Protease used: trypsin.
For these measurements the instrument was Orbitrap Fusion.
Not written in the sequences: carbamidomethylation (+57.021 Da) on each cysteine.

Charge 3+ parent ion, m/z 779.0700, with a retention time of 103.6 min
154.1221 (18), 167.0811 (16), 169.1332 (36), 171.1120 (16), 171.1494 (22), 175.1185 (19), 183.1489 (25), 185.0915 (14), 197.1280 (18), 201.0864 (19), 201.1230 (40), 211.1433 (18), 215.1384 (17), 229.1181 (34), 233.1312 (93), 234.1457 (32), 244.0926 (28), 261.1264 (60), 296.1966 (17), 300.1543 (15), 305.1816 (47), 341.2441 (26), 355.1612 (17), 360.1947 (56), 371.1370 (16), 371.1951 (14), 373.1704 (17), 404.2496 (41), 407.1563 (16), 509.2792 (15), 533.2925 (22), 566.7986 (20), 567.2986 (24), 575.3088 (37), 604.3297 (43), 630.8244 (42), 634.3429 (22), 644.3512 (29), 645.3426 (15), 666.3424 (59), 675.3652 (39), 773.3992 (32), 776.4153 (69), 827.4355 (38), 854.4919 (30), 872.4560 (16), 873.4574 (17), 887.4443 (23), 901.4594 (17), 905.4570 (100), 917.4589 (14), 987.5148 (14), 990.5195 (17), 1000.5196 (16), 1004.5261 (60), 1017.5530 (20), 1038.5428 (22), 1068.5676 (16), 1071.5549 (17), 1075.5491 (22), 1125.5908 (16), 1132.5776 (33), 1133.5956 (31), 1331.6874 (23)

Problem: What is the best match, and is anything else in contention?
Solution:
* M(+15.99)LVQRPIYDQAVETAAEVASK	99%

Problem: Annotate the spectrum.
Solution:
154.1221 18 unknown
167.0811 16 unknown
169.1332 36 unknown
171.1120 16 AV internal
171.1494 22 unknown
175.1185 19 unknown
183.1489 25 PI-CO internal
185.0915 14 unknown
197.1280 18 b2-CH4SO+
201.0864 19 AE internal
201.1230 40 VE-CO internal
211.1433 18 PI internal
215.1384 17 unknown
229.1181 34 VE internal
233.1312 93 a2+
234.1457 32 y2+
244.0926 28 DQ internal
261.1264 60 b2+
296.1966 17 b3-CH4SO+
300.1543 15 AVE internal
305.1816 47 y3+
341.2441 26 unknown
355.1612 17 unknown
360.1947 56 b3+
371.1370 16 unknown
371.1951 14 AAEV internal
373.1704 17 ETAA internal
404.2496 41 y4+
407.1563 16 YDQ internal
509.2792 15 b8++
533.2925 22 y5+
566.7986 20 b9++
567.2986 24 b9++ iso1
575.3088 37 unknown
604.3297 43 y6+
630.8244 42 b10++
634.3429 22 unknown
644.3512 29 b5+
645.3426 15 unknown
666.3424 59 b11++
675.3652 39 y7+
773.3992 32 p-NH3+++
776.4153 69 y8+
827.4355 38 unknown
854.4919 30 b7+
872.4560 16 unknown
873.4574 17 unknown
887.4443 23 y9-H2O+
901.4594 17 unknown
905.4570 100 y9+
917.4589 14 unknown
987.5148 14 unknown
990.5195 17 unknown
1000.5196 16 b8-NH3+
1004.5261 60 y10+
1017.5530 20 b8+
1038.5428 22 unknown
1068.5676 16 unknown
1071.5549 17 unknown
1075.5491 22 unknown
1125.5908 16 unknown
1132.5776 33 b9+
1133.5956 31 unknown
1331.6874 23 b11+

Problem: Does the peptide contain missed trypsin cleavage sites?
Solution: No site was missed.